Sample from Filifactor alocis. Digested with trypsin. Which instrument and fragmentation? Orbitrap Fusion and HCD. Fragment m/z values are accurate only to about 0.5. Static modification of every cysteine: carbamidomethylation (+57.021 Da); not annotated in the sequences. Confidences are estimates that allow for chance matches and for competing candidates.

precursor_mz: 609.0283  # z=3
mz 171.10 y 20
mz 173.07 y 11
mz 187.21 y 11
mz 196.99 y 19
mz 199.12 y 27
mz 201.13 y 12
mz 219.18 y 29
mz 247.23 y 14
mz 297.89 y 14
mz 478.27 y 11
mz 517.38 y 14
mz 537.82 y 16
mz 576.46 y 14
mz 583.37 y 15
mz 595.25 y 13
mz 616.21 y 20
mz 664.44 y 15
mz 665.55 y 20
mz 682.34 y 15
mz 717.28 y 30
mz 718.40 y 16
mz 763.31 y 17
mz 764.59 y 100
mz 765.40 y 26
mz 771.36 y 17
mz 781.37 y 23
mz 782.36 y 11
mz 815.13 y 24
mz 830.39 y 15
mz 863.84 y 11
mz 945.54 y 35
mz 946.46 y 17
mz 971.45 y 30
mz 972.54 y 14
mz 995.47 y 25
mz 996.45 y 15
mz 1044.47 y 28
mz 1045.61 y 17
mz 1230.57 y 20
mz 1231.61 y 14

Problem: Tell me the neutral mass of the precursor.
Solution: Neutral mass = 3 × (m/z − 1.00728) = 1824.063 Da.

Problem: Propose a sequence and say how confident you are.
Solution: VPTPTVSVVDLTVELKK
Estimated confidence: 99%
Alternative assignments: none

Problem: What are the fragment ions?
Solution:
y6	717.28
y7	830.39
y8	945.54
y9	1044.47
y11	1230.57
y12++	665.55
y14++	764.59
y15++	815.13
y16++	863.84
b2	196.99
b6	595.25
b7	682.34
b8	781.37
b10	995.47
b8-H2O	763.31
y5 or y11++	616.21
y6 isotope	718.40
b8 isotope	782.36
y8 isotope	946.46
b10 isotope	996.45
y9 isotope	1045.61
y11 isotope	1231.61

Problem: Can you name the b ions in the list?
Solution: b2, b6, b7, b8 and b10.

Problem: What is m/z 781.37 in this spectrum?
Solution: Peak m/z 781.37 -> b8: the first 8 residues (VPTPTVSV), charge 1+.

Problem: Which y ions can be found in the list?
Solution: y6, y7, y8, y9, y11, y12, y14, y15 and y16.

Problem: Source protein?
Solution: Glyceraldehyde-3-phosphate dehydrogenase (gap, D6GSK9), residues 238 to 254.